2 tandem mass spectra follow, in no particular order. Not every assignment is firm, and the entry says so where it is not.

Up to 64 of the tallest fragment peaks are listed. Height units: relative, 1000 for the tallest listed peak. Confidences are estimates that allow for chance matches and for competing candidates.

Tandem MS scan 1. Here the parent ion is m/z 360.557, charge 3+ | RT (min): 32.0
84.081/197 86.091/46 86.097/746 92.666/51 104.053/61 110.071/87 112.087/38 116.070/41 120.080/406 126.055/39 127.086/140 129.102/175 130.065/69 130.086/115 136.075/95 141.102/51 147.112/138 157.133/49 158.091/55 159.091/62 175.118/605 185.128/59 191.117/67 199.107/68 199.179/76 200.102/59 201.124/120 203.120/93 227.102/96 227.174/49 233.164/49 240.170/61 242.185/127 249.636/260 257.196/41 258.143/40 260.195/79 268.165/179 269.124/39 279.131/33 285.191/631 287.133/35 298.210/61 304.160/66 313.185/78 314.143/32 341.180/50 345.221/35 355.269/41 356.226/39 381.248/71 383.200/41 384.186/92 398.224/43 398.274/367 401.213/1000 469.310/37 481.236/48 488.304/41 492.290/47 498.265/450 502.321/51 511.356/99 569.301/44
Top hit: IK(carb)IIAPPER (0.75); alternatively (carb)-IKIIAPPER (0.10)
The peaks do not settle the modification site.
Neutral mass: 1078.649 Da
Ions assigned for the first candidate:
y3 401.213
Imm-L/I 86.097
b2 285.191
y1 175.118
y4 498.265
b3 398.274
y4++ 249.636
b2-NH3 268.165
b4 511.356
int(PE) 227.102
y3-NH3 384.186
int(II-CO) 199.179
b3-NH3 381.248
int(PE-CO) 199.107
y2 304.160
int(IIA) 298.210
int(IA) 185.128
y1-NH3 158.091
int(IA-CO) 157.133
int(II) 227.174
y4-NH3 481.236
y5 569.301
y3-H2O 383.200
a2 257.196
Imm-R-NH3 112.087
int(K(carb)IIA) 469.310
y2-NH3 287.133

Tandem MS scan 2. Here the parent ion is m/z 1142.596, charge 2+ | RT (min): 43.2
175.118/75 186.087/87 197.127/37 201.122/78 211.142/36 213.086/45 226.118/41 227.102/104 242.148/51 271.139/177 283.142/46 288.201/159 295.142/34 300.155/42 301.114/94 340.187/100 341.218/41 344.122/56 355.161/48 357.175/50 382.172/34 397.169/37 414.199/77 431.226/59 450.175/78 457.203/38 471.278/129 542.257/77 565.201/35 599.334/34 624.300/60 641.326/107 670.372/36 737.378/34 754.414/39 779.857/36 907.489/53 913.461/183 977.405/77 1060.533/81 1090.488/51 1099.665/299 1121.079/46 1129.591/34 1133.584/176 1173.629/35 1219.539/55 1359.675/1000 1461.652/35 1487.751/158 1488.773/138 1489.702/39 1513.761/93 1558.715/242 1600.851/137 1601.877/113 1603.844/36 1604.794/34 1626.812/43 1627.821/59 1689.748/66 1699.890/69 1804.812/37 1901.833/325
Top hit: unidentified
Neutral mass: 2283.177 Da

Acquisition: The sample comes from Homo sapiens. The sample: material: saliva. Enzyme used for proteolysis: trypsin. Spectra were recorded on Q Exactive using HCD fragmentation.